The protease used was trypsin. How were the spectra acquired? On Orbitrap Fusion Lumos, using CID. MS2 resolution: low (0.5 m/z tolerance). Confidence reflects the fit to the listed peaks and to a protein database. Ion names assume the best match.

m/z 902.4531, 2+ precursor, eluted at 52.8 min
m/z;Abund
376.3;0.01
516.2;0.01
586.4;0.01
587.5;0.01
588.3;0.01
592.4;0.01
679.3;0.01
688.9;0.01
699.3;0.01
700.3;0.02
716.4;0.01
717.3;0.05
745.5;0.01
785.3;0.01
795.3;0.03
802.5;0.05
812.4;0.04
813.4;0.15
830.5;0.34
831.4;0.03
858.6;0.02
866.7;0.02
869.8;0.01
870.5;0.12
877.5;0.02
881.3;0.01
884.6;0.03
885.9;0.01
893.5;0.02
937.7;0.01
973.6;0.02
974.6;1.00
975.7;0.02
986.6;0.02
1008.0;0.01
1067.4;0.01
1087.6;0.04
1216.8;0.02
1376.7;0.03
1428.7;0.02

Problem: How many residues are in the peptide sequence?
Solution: Residue count: 14.

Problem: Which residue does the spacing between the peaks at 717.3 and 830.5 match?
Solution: A gap of 113.2 fits leucine or isoleucine (L/I), residue mass 113.1.

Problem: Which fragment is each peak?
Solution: y1+ +K(tmt) 376.3 | y3+ +DT 592.4 | y6+ +PTS 877.5 | y7+ +P 974.6 | y8+ +I 1087.6 | y10+ +C(cam)E 1376.7 | b6+ 717.3 | b7+ +I 830.5 | b13+ 1428.7 | b6-NH3+ 700.3 | b7-H2O+ 812.4 | b7-NH3+ 813.4 | a7+ 802.5 | b7+ isotope 831.4 | y7+ isotope 975.7

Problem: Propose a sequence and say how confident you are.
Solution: NAELC(cam)EIPPTSDTK(tmt) (99%)

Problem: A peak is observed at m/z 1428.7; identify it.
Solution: That's b13+ at m/z 1428.7, in other words the first 13 residues (NAELCEIPPTSDT), charge 1+.

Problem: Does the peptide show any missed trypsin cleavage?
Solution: Missed sites: 0.

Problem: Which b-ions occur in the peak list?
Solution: b6, b7 and b13.